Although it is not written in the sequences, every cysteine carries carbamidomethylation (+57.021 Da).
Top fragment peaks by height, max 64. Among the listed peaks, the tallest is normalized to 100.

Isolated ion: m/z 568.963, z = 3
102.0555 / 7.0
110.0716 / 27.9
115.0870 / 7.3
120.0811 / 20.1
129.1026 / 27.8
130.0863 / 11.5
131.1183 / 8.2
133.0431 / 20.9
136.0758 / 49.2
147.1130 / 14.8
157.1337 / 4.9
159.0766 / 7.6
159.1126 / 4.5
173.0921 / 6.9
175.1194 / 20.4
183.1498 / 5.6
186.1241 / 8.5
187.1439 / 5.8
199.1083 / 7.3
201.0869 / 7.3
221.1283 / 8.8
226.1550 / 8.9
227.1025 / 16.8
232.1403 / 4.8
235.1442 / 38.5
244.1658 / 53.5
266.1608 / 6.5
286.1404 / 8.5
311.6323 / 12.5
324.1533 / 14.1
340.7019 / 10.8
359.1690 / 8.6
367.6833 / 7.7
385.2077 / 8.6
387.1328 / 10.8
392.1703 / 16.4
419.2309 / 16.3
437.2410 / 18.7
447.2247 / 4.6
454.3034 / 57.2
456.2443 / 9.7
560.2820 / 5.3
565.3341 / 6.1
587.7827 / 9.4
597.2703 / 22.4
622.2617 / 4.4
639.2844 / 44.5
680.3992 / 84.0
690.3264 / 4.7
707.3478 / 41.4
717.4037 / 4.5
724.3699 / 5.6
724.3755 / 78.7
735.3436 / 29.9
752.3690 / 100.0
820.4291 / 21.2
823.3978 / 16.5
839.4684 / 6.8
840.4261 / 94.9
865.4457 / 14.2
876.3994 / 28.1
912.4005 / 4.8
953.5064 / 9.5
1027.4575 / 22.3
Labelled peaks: 102.0555 [immonium E], 110.0716 [immonium H], 129.1026 [y1-H2O], 130.0863 [y1-NH3], 133.0431 [immonium C(cam)], 147.1130 [y1], 199.1083 [internal PE-CO], 226.1550 [y2-H2O], 227.1025 [internal PE], 244.1658 [y2], 266.1608 [b2], 311.6323 [b6-NH3^2+], 324.1533 [internal PEP], 340.7019 [y6^2+], 367.6833 [b7-H2O^2+], 387.1328 [internal CPE], 437.2410 [internal PEPL], 454.3034 [y4], 565.3341 [y5-H2O], 622.2617 [b6-NH3], 639.2844 [b6], 680.3992 [y6], 724.3755 [a7], 735.3436 [b7-NH3], 752.3690 [b7], 823.3978 [y7-NH3], 840.4261 [y7], 865.4457 [b8], 953.5064 [y8]
Peptide matches:
#1 HKDSGNIICPEPLPK: 0.99
PTMs: only the fixed ones; Formula: C74H121N21O23S; Explained intensity: 64%; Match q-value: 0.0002; Protein: Flagellum targeting protein kharon1 (Tb10.6k15.1500, Q38A80); Protein positions: 193-207; Organism: Trypanosoma brucei

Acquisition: Species: Trypanosoma brucei. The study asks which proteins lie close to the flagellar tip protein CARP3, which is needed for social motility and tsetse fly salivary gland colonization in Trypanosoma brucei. The sample: material: cells; time: bloodstream form. For digestion, trypsin was used. Acquired on Q Exactive. The software merged each recognised isotope cluster into one peak at charge 1.